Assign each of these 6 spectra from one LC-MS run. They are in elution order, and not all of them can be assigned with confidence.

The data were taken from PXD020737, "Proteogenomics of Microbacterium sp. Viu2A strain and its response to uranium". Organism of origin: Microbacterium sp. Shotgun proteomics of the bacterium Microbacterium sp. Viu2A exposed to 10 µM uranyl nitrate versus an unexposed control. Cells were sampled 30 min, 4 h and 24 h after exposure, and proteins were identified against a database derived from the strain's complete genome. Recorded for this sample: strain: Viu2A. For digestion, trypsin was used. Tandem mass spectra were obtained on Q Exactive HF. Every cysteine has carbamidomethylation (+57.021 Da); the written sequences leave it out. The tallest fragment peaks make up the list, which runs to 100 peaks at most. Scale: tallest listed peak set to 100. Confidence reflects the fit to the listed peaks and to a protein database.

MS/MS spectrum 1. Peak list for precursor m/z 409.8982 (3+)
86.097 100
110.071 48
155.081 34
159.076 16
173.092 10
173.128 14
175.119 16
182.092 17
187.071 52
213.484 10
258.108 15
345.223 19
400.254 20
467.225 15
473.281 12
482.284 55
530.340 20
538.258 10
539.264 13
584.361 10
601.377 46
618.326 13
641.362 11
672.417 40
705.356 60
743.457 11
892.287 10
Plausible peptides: {"QAVGEAAANIRK": 0.90}
Precursor error: -0.3 ppm
Interpreted peaks:
86.097 immonium L/I
182.092 b2-H2O
258.108 internal GEA
467.225 b5-H2O
530.340 y4
538.258 b6-H2O
584.361 y5-NH3
601.377 y5
672.417 y6
743.457 y7

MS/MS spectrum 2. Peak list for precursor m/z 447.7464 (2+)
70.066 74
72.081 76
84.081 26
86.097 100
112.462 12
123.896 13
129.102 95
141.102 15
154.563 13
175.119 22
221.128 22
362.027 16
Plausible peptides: {"KFEPFAR": 0.35, "anything else": 0.65}
Interpreted peaks:
70.066 immonium P
84.081 immonium K-NH3
175.119 y1

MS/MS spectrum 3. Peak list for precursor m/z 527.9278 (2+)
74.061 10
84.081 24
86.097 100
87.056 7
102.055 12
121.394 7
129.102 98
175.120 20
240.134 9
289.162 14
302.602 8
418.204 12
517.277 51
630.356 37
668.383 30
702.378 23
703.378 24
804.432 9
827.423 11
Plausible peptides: none found

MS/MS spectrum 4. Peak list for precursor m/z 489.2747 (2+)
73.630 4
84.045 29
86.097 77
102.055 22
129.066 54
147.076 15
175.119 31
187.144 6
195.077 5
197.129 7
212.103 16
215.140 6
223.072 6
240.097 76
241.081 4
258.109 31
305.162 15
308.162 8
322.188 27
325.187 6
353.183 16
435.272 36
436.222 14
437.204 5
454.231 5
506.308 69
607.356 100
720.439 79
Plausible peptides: unknown

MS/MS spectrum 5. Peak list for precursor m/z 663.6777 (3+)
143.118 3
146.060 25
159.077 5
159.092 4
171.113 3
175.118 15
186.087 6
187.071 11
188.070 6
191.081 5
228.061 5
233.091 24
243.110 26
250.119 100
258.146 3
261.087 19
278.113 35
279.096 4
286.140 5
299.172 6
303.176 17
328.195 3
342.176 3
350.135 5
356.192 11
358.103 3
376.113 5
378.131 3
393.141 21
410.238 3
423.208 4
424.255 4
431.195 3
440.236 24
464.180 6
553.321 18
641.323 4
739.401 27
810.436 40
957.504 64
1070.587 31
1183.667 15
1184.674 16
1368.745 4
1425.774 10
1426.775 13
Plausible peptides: no reliable match
A peptide near this m/z would explain some peaks: NYDAVGGQLLFAWLHQR (3+), giving y1 175.118, b2 278.113, y2 303.176, b3 393.141, y3 440.236, b4 464.180, y4 553.321, y5 739.401, y6 810.436, y7 957.504, y8 1070.587, y9 1183.667, y11 1368.745, y12 1425.774

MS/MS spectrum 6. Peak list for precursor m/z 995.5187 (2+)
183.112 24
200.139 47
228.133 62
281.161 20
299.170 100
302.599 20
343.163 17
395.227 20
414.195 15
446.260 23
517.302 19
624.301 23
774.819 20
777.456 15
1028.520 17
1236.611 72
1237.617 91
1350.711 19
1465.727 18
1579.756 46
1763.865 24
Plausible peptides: unidentified